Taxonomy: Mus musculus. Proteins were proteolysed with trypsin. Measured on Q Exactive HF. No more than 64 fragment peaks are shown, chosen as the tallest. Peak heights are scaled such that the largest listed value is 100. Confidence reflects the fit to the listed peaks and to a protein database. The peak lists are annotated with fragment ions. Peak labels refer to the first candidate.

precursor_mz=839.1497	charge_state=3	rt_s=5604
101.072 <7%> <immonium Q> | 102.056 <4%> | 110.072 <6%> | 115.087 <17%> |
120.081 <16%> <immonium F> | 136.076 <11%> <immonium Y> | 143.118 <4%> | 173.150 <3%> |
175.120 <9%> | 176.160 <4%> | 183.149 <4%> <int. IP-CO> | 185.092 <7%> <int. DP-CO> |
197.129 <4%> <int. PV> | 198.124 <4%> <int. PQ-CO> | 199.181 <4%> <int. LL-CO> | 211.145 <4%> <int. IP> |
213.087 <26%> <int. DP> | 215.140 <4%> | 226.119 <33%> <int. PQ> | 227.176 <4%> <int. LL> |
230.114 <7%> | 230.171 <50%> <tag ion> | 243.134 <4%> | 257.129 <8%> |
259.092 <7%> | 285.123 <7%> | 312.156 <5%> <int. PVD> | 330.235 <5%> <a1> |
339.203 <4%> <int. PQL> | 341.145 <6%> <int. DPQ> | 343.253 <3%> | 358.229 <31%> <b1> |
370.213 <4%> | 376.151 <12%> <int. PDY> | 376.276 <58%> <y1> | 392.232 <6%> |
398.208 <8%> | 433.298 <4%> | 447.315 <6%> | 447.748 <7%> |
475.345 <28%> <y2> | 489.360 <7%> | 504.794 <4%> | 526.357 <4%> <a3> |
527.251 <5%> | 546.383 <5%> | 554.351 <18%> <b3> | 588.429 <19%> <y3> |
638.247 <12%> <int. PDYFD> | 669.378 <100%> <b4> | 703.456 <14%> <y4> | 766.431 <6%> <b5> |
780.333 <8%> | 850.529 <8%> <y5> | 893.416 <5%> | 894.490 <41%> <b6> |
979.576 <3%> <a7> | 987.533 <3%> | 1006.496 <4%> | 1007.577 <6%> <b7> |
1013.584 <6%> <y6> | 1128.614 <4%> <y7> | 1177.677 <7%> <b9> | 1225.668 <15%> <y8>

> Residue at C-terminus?
Lysine, written K.

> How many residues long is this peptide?
18 residues long.

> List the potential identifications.
[+229.1629]-QPVDPQLLGIPDYFDIVK[+229.1629]
Estimated confidence: near certain
Other contenders: -

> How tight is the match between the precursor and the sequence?
With a calculated m/z of 839.1453, the error comes to +5.3 ppm.

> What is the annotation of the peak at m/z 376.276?
The ion y1 gives the peak at m/z 376.276; it corresponds to the last residue (K), charge 1+.